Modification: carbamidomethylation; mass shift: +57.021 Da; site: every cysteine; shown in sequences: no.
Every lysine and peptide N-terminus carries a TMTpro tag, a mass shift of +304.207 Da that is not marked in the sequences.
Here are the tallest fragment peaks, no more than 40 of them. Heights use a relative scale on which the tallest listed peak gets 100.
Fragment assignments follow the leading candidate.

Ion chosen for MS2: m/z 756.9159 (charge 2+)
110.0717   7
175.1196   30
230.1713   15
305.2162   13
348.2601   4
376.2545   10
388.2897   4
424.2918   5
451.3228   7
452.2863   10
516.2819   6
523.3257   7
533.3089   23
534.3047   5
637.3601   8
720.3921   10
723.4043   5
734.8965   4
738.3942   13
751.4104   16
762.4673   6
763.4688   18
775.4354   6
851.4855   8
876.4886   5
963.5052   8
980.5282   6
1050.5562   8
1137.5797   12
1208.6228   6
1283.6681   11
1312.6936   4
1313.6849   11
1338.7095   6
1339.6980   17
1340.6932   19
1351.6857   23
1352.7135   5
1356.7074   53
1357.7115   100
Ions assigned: 175.1196 is y1 +R | 533.3089 is y5 | 775.4354 is y7 +LE | 876.4886 is y8 +T | 963.5052 is y9 +S | 1050.5562 is y10 +S | 1137.5797 is y11 +S | 376.2545 is b1 +A | 637.3601 is b4 +SSS | 738.3942 is b5 +T | 851.4855 is b6 +L | 980.5282 is b7 +E | 1338.7095 is b11 | 516.2819 is y5-NH3 | 720.3921 is b5-H2O | 348.2601 is a1 | 305.2162 is whole tag
Possible identities: {"ASSSTLESGTLR": 0.99}
Modifications: only the fixed ones
Elemental formula: C56[13C]7H110N16[15N]2O24
Calculated monoisotopic mass: 1511.8116 Da
Precursor error: +3.7 ppm
Intensity explained: 33%
Backbone bonds with an ion: 8 of 11
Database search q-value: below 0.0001
Observed mass: 1511.817 Da
Order taken from the database: S8-L11

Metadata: Sample from Mus musculus. Experimental condition: material: medial prefrontal cortex. Cleavage enzyme: trypsin. Instrument | Orbitrap Fusion Lumos.